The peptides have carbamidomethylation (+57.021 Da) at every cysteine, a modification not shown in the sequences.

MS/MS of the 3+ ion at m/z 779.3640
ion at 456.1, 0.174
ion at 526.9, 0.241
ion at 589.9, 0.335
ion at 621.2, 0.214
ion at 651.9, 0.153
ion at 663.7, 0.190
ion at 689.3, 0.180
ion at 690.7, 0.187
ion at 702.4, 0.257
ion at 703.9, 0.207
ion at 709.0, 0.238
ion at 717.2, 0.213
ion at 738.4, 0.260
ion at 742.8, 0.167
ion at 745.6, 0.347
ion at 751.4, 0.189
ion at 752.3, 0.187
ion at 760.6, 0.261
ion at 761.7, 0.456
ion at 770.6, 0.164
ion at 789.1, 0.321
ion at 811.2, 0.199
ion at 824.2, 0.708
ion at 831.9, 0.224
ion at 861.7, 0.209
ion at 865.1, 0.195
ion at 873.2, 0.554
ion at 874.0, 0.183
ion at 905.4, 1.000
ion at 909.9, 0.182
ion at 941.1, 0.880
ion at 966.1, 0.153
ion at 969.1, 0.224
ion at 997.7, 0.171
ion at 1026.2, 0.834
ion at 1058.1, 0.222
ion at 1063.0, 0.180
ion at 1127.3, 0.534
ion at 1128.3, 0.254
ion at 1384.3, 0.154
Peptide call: ADVGLAFDGDADRCIAVDENGR [99%]
Mods: only the fixed ones | Formula: C95H150N30O37S | Calculated mass: 2335.0499 Da | Precursor error: +8.7 ppm | Share of listed intensity explained: 53% | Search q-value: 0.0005 | Protein: Phosphoglucosamine mutase (glmM, A0A2T5INY0) | Location: 236-257 | Organism: Trichococcus patagoniensis | Observed mass: 2335.070 Da | Residues whose order the peaks leave open: A1-D2, D8-G9, D10-C14, I15-A16, D18-R22
Ions assigned: 905.4 is y16(2+); 941.1 is y17(2+); 1026.2 is y19(2+); 824.2 is b16(2+); 873.2 is y8; 745.6 is y13(2+); 589.9 is y5; 789.1 is b8 or b15(2+); 526.9 is b6; 831.9 is y15(2+); 717.2 is y20(3+); 874.0 is y8 isotope; 689.3 is y6; 456.1 is b5; 997.7 is y18(2+)

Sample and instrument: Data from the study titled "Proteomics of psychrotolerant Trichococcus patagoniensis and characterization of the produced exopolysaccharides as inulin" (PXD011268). Material from Trichococcus patagoniensis was analysed. Recorded for this sample: strain: DSM 18806T; material: cells; treatment: growth at 0 °C; extract: French press lysate, in-gel tryptic digest; fraction: gel slice c. The enzyme used for digestion was trypsin. Instrument: LTQ Orbitrap, CID. Fragment tolerance: 0.5 m/z.